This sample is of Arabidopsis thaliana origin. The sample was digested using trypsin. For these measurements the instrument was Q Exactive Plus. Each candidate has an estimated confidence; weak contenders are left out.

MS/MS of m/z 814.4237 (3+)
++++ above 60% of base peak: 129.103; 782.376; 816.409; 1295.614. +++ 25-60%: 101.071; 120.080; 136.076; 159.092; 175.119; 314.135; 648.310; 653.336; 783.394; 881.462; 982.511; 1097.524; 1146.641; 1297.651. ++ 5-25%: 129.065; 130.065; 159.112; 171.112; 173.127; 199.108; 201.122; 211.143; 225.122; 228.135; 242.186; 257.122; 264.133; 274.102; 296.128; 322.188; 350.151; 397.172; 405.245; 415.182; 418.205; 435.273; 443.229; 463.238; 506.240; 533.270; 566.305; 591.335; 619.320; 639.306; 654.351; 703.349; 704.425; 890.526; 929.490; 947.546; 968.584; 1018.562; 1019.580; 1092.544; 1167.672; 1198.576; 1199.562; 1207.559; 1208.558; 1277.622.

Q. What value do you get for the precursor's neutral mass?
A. Result 2440.249 Da; calc: (m/z − 1.00728) × 3.

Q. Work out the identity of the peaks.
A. y1 +R = 175.119, y2 +F = 322.188, y3 +L = 435.273, y4 +M = 566.305, y5 +S = 653.336, y6 +E = 782.376, y7 +V = 881.462, y8 +T = 982.511, y9 +D = 1097.524, y10 +T = 1198.576, y11 +P = 1295.614, y11^2+ = 648.310, b2 +IK = 242.186, b3 +Y = 405.245, b4 +W = 591.335, b5 +L = 704.425, b7 +SV = 890.526, b8 +G = 947.546, b9 +A = 1018.562, b10 +Q = 1146.641, y11-H2O = 1277.622, y11-H2O^2+ = 639.306, y12-H2O^2+ = 703.349, b17-H2O^2+ = 929.490, GA internal = 129.065, PT-CO internal = 171.112, LS-CO internal = 173.127, PT internal = 199.108, LS internal = 201.122, VGA internal = 228.135, PTD internal = 314.135, YW internal = 350.151, PTDT internal = 415.182, YWL internal = 463.238, Imm-Q = 101.071, Imm-F = 120.080, Imm-Y = 136.076, Imm-W = 159.092

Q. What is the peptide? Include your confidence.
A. IKYWLSVGAQPTDTVESMLFR
Conf.: almost certain, 99%

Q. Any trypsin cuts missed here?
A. Count: 1. Location: after K2.